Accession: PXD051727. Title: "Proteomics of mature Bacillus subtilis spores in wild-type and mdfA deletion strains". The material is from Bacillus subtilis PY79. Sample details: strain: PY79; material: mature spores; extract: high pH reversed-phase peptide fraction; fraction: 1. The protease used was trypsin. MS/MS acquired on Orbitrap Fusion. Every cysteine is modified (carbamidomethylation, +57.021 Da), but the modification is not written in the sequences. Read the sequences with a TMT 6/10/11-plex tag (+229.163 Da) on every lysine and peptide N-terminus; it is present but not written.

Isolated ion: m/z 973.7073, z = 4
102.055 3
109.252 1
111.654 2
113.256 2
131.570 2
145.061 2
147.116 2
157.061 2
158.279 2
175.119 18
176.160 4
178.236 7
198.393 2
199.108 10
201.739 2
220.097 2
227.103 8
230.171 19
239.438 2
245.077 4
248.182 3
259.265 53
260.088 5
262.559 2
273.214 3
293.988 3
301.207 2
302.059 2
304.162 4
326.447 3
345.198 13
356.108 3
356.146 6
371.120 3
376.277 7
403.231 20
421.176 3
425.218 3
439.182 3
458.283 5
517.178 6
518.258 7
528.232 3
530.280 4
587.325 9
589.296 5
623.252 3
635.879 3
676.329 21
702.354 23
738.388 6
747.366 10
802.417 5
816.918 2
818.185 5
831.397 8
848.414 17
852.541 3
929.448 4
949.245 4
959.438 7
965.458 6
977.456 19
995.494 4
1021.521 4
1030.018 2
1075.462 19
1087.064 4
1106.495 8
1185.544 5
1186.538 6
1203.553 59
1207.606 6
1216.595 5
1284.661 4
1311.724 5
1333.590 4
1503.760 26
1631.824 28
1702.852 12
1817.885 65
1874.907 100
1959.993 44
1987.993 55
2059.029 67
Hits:
#1 DLEDEEDAKQADGLALSGDEEPEETASADVER, 0.99
Modified residues: only the fixed ones; Elemental formula: C154[13C]8H257N39[15N]2O69; Precursor error: -1.8 ppm; Bonds covered: 24 of 31; Protein match: DNA-directed RNA polymerase subunit beta (rpoB, P37870); Protein positions: 1156-1187; Protein's organism: Bacillus subtilis; Neutral mass: 3890.800 Da
Interpreted peaks: y1 at 175.119 | y2 at 304.162 | y3 at 403.231 | y4 at 518.258 | y5 at 589.296 | y6 at 676.329 | y7 at 747.366 | y8 at 848.414 | y9 at 977.456 | y10 at 1106.495 | y11 at 1203.553 | b1 at 345.198 | b2 at 458.283 | b3 at 587.325 | b4 at 702.354 | b5 at 831.397 | b7 at 1075.462 | b9 at 1503.760 | b10 at 1631.824 | b11 at 1702.852 | b12 at 1817.885 | b13 at 1874.907 | b14 at 1987.993 | b15 at 2059.029 | b15²⁺ at 1030.018 | y9-H2O at 959.438 | y11-H2O at 1185.544 | b13-NH3²⁺ at 929.448 | a14 at 1959.993 | SG internal at 145.061 | EP-CO internal at 199.108 | EP internal at 227.103 | ED internal at 245.077 | SGD internal at 260.088 | EEP internal at 356.146 | PEETA internal at 528.232 | immonium E at 102.055 | tag ion at 230.171 | y11-H2O iso1 at 1186.538